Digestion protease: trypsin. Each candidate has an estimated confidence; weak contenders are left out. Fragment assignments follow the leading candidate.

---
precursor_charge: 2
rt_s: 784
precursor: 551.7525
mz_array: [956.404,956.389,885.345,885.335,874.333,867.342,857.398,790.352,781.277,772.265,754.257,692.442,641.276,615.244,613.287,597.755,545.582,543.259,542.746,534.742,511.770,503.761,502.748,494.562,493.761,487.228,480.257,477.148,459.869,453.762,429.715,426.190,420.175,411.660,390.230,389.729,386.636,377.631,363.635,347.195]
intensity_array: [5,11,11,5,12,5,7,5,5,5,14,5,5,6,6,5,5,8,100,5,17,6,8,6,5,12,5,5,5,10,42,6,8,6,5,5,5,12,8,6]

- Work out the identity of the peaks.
  429.72 → y6²⁺
487.23 → y7²⁺ +D
772.27 → b5
386.64 → b5²⁺
885.35 → b6 +I
956.39 → b7 +A
754.26 → b5-H2O
377.63 → b5-H2O²⁺
867.34 → b6-H2O
542.75 → precursor-H2O²⁺
641.28 → int(Y[Phospho]RQI)

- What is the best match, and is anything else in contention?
  EDY[Phospho]RQIAK, high, 98%